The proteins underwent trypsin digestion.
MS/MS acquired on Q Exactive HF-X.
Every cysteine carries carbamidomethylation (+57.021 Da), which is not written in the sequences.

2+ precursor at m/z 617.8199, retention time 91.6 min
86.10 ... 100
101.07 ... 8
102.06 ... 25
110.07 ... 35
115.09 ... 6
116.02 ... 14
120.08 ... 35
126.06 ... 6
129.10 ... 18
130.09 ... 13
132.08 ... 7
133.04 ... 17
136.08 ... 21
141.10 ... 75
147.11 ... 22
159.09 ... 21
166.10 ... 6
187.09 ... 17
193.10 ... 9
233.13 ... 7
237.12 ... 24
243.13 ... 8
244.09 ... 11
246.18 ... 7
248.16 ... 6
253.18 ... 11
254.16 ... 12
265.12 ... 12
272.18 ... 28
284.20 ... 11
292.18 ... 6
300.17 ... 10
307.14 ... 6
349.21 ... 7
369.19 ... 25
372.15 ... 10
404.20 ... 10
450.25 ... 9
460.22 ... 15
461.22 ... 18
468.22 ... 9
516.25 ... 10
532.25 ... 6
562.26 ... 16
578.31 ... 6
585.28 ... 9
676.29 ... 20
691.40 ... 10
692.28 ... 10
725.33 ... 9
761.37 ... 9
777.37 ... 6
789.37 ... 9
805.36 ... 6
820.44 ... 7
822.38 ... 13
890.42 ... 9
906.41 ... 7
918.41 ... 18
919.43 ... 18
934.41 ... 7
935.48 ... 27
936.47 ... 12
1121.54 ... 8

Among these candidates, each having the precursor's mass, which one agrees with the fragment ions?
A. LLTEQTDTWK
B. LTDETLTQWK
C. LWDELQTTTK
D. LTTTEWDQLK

C.

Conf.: near certain
What each peak is: y1 147.11; y2 248.16; y3 349.21; y4 450.25; y5 578.31; y6 691.40; y7 820.44; y8 935.48; y9 1121.54; b2 300.17; y1-18 129.10; y1-17 130.09; a2 272.18; imm L/I 86.10; imm Q 101.07; imm E 102.06; imm W 159.09